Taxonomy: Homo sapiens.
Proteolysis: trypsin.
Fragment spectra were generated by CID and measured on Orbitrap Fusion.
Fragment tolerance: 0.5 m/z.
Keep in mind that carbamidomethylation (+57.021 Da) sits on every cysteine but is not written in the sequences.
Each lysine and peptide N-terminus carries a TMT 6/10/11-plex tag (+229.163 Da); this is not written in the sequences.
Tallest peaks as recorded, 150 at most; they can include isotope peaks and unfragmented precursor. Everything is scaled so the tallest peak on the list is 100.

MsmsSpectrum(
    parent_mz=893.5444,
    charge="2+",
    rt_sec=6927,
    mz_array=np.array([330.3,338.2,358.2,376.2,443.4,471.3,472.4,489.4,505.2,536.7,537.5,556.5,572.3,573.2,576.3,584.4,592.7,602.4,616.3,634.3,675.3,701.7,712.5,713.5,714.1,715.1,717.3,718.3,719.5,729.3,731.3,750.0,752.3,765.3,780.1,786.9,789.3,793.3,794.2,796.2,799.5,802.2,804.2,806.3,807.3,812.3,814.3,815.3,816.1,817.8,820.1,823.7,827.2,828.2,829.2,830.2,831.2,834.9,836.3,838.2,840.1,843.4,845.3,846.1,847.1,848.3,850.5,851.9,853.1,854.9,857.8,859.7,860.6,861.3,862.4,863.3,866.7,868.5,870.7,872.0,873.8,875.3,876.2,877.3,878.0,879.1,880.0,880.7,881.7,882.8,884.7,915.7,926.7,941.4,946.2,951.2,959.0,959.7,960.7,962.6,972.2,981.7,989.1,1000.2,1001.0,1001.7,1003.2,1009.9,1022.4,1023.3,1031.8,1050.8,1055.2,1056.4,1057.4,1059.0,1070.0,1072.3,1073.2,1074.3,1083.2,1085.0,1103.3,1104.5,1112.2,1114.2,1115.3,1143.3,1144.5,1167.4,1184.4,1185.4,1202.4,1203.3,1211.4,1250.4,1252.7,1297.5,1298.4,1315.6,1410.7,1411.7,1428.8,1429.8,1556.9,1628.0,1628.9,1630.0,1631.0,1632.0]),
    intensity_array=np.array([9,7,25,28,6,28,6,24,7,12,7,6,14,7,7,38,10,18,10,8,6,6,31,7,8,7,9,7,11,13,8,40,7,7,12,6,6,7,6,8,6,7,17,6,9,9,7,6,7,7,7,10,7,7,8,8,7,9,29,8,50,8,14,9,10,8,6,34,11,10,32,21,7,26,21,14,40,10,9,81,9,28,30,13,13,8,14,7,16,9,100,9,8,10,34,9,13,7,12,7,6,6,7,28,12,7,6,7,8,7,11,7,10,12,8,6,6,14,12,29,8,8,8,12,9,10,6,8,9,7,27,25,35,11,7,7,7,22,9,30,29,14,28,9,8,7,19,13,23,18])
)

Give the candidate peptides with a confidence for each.
QLLQQTNEILK
Assignment confidence: almost certain

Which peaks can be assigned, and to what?
330.3 -> a1 | 358.2 -> b1 | 376.2 -> y1 | 443.4 -> a2 | 471.3 -> b2 | 489.4 -> y2 | 584.4 -> b3 | 602.4 -> y3 | 712.5 -> b4 | 731.3 -> y4 | 845.3 -> y5 | 884.7 -> precursor-H2O++ | 941.4 -> b6 | 946.2 -> y6 | 1202.4 -> y8 | 1203.3 -> y8 isotope | 1315.6 -> y9 | 1410.7 -> b10 | 1411.7 -> b10 isotope | 1428.8 -> y10 | 1429.8 -> y10 isotope

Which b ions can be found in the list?
b1, b2, b3, b4, b6 and b10.

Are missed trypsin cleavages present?
No, none.

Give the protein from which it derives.
Angiopoietin-1 (ANGPT1, Q15389), residues 176 to 186.

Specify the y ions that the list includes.
y1, y2, y3, y4, y5, y6, y8, y9 and y10.